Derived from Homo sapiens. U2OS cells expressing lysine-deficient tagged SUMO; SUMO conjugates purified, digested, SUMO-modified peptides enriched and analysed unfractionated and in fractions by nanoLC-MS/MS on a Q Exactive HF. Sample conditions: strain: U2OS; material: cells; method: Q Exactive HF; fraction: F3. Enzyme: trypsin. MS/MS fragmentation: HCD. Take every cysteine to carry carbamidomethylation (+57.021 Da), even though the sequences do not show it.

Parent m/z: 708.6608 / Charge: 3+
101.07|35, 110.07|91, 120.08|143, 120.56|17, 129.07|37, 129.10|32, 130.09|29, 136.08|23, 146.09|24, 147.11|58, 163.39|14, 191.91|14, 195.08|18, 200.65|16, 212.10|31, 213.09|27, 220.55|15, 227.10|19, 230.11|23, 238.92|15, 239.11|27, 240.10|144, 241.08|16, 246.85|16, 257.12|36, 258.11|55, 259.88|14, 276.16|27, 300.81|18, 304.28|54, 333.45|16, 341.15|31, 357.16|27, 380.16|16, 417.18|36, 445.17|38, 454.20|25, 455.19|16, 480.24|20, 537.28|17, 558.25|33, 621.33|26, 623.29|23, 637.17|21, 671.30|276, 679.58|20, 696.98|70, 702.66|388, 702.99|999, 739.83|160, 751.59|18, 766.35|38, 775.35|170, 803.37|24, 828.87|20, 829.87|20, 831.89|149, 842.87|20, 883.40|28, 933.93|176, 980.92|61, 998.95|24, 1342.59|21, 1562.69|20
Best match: QEGFLAHPSRTEGCMFEK
Chance of being right: 0.90
Alternative assignments: none in contention
Error: +1.9 ppm
Protein: ETS translocation variant 1 (ETV1, P50549)
Taxon: Homo sapiens
Neutral mass: 2122.961 Da
Peak identities: 702.99 -> precursor-NH3³⁺, 702.66 -> precursor-H2O³⁺, 671.30 -> y11²⁺, 933.93 -> y16²⁺, 775.35 -> y13²⁺, 739.83 -> y12²⁺, 831.89 -> y14²⁺, 240.10 -> b2-H2O, 120.08 -> F immonium, 110.07 -> H immonium, 980.92 -> b17-NH3²⁺, 147.11 -> y1, 258.11 -> b2, 445.17 -> b4-NH3, 766.35 -> b7-NH3, 101.07 -> a1, 558.25 -> b5-NH3, 129.10 -> y1-H2O, 130.09 -> y1-NH3, 276.16 -> y2, 230.11 -> a2, 842.87 -> b15-NH3²⁺, 241.08 -> b2-NH3